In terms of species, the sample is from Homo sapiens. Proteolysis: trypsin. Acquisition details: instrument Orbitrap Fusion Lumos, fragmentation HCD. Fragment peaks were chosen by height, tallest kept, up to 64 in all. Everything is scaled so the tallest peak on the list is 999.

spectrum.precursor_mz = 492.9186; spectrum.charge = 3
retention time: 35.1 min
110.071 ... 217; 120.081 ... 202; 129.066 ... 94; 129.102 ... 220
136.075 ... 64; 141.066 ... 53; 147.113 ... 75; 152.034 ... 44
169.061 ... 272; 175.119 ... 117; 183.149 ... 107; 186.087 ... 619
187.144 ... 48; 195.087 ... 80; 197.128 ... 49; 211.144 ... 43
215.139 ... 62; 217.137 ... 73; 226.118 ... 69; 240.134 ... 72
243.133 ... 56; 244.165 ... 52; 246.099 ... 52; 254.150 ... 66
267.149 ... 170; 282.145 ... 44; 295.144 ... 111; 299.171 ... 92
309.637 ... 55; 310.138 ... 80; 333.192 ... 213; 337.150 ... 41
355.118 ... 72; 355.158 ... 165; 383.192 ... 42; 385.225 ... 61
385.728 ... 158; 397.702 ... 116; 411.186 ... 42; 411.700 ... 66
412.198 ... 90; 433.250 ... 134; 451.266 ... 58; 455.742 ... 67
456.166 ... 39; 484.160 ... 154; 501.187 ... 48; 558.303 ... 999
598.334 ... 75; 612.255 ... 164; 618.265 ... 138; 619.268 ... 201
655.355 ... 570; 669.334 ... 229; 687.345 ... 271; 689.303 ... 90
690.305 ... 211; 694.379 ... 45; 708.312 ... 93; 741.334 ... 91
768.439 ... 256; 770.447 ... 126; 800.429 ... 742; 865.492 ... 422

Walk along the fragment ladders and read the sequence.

With m/z 492.9186 and charge 3+, the precursor has a neutral mass of 1475.734 Da.

Reading the y ions from the C-terminus, with water plus a proton (19.018) as the start:
y1 175.119: +156.101 = R
y3 451.266: +276.147 = a gap that may be L/I + Y (this step gives no order)
y4 598.334: +147.068 = F
y5 655.355: +57.021 = G
y6 768.439: +113.084 = L/I
y7 865.492: +97.053 = P
Delta mass, final y ion to intact peptide (MH+): 611.25 = a gap, left open

b series, N-terminal residue first, counted from a proton (1.007):
b2 195.087: +194.080 = a gap that may be G + H (this step gives no order)
b3 355.118: +160.031 = C(+57.02)
b4 484.160: +129.042 = E
b5 612.255: +128.095 = K

From these steps alone: [gap 194.080]C[Carbamidomethyl]EKPLGF[gap 276.147]R. L = Leu or Ile.

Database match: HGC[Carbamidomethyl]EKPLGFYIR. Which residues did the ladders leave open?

Gap 194.080 -> HG (194.080)
Gap 276.147 -> YI (276.147)
Whole peptide: calculated 1475.734 Da, measured 1475.734.

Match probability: 99%
Peaks accounted for: y1 at 175.119, y3 at 451.266, y4 at 598.334, y5 at 655.355, y6 at 768.439, y7 at 865.492, y7^2 at 433.250, b2 at 195.087, b3 at 355.118, b4 at 484.160, b5 at 612.255, b6^2 at 355.158, b7^2 at 411.700, a4 at 456.166, immonium H at 110.071, immonium F at 120.081, immonium Y at 136.075